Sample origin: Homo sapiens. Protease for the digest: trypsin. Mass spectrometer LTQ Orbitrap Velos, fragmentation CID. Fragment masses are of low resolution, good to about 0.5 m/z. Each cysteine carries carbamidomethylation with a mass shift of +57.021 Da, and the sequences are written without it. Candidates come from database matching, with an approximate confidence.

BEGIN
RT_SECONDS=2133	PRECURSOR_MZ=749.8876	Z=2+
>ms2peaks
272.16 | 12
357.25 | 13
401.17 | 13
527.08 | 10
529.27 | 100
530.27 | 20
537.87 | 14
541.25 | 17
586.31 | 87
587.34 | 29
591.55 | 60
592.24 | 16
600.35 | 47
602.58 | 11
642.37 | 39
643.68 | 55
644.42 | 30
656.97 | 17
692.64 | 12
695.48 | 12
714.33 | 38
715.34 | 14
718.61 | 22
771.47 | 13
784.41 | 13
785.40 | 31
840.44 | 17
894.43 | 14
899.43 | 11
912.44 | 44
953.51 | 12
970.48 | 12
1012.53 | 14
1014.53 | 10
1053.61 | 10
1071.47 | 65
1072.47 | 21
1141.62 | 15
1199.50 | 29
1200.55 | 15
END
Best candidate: WLQGS(+27.99)QELPREK [0.80]; or something else [0.20]
Neutral mass: 1497.761 Da
Peak identities:
- y4, 529.27
- y5, 642.37
- y6, 771.47
- y7, 899.43
- y8, 1014.53
- y9, 1071.47
- y10, 1199.50
- y11 2+, 656.97
- b8, 970.48
- b8-NH3, 953.51
- a2, 272.16
- y10 2+ or b5, 600.35
- y4 M+1, 530.27
- y9 M+1, 1072.47
- y10 M+1, 1200.55